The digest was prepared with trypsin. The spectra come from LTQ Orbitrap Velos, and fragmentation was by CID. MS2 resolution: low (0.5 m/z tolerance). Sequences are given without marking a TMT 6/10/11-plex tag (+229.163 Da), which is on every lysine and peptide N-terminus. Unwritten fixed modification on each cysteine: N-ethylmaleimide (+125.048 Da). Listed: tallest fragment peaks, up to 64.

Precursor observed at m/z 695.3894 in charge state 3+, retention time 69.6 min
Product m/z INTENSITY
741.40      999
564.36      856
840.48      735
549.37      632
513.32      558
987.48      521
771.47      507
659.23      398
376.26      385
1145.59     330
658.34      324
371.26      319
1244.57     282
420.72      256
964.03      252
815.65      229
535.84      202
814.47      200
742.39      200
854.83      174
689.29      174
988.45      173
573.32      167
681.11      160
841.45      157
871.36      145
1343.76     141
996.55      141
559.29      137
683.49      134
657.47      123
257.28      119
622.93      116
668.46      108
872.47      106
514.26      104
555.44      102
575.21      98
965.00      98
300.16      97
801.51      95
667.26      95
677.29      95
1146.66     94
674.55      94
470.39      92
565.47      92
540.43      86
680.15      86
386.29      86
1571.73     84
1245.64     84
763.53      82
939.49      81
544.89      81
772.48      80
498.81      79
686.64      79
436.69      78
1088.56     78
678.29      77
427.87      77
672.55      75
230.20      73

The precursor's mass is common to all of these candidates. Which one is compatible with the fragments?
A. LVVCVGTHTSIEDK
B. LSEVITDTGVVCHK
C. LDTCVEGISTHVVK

LSEVITDTGVVCHK, labeled B. Ion matches (b and y): 5 for A, 26 for B and 5 for C.

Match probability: 0.99
What each peak is: y3 (741.40), b9-H2O++ (564.36), y4 (840.48), y7++ (549.37), y2 (513.32), b7 (987.48), b5 (771.47), y1 (376.26), b9 (1145.59), b4 (658.34), y3++ (371.26), b10 (1244.57), y4++ (420.72), b8-H2O++ (535.84), y3 iso1 (742.39), b13++ (854.83), b7 iso1 (988.45), b9++ (573.32), y4 iso1 (841.45), y13++ (871.36), b11 (1343.76), y6 (996.55), b3 (559.29), y9++ (657.47), y2++ (257.28), b10++ (622.93), y2 iso1 (514.26), b9 iso1 (1146.66), y5++ or y10-H2O+++ (470.39), y7-H2O++ (540.43), b5++ (386.29), b12 (1571.73), b10 iso1 (1245.64), y11++ (763.53), y5 (939.49), b8++ (544.89), b5 iso1 (772.48), y6++ (498.81), b6++ (436.69), b8 (1088.56), b11++ (672.55)